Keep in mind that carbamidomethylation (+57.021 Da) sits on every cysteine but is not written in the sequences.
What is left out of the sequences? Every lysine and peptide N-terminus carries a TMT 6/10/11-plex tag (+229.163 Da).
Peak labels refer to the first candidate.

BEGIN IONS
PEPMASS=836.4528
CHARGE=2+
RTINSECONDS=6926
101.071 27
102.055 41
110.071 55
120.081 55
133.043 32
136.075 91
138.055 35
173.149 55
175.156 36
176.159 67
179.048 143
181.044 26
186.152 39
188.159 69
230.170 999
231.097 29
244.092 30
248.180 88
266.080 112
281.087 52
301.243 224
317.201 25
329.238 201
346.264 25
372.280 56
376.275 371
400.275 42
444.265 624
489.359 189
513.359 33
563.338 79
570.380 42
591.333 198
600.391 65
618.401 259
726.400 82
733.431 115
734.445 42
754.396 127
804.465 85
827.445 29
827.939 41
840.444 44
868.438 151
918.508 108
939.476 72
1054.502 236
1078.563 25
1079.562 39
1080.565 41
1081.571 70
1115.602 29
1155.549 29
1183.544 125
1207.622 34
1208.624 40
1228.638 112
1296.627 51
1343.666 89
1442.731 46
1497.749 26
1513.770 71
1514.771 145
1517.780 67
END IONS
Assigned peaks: 376.275 is y1 +K, 489.359 is y2 +L, 618.401 is y3 +E, 733.431 is y4 +D, 804.465 is y5 +A, 918.508 is y6 +N, 1081.571 is y7 +Y, 1228.638 is y8 +F, 1343.666 is y9 +D, 329.238 is b1 +V, 444.265 is b2 +D, 591.333 is b3 +F, 754.396 is b4 +Y, 868.438 is b5 +N, 939.476 is b6 +A, 1054.502 is b7 +D, 1183.544 is b8 +E, 1296.627 is b9 +L, 600.391 is y3-H2O, 301.243 is a1, 563.338 is a3, 726.400 is a4, 840.444 is a5, 1155.549 is a8, 827.445 is prec-H2O^2, 827.939 is prec-NH3^2, 102.055 is E immonium, 120.081 is F immonium, 136.075 is Y immonium, 230.170 is tag ion
First choice: VDFYNADELK - 0.99
PTMs: only the fixed ones
Formula: C71[13C]8H120N14[15N]2O23
Theoretical neutral mass: 1670.8921 Da
Error: -0.6 ppm
Share of listed intensity explained: 74%
Backbone bonds with an ion: 9 of 9
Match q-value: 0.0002
Measured neutral mass: 1670.891 Da
Stretches of unproven order: none

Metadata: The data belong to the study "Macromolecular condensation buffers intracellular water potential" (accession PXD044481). The sample was obtained from Mus musculus. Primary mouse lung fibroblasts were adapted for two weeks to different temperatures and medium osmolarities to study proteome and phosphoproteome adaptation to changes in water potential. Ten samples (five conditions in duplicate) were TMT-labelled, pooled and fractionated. Sample conditions: material: primary lung fibroblasts; tmt channels: control, hypoosmotic, hyperosmotic, low temperature, high temperature (duplicates) mixed in one run. The proteins had been digested by trypsin. MS2 spectra: HCD, acquired on Q Exactive.